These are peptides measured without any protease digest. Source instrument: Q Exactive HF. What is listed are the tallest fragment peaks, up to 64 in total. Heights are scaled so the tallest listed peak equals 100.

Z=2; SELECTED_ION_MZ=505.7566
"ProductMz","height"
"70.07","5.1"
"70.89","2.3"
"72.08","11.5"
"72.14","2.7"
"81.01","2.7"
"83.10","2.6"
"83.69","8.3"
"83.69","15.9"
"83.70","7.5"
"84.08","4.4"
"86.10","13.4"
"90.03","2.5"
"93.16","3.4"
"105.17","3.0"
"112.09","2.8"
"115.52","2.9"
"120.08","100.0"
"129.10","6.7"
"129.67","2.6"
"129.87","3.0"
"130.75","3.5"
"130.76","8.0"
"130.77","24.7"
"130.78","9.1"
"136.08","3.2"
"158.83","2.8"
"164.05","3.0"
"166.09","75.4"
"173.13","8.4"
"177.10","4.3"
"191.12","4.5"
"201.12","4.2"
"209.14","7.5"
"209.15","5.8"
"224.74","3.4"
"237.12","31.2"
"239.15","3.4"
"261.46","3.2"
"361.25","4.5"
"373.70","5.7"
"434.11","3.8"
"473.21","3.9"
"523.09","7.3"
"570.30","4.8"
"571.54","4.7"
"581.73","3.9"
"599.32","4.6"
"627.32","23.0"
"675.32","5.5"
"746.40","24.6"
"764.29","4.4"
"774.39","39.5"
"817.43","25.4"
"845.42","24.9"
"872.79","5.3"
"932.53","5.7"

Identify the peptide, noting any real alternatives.
VREGQGFAF [highly likely, 95%]

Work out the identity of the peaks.
- 120.08: immonium F
- 166.09: y1+
- 774.39: b7+
- 237.12: y2+
- 817.43: a8+
- 845.42: b8+
- 746.40: a7+
- 627.32: b6+
- 72.08: immonium V
- 570.30: b5+
- 599.32: a6+
- 239.15: b2-NH3+
- 112.09: immonium R-NH3

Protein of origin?
Thyroid transcription factor 1-associated protein 26 (CCDC59, Q9P031), residues 49 to 57.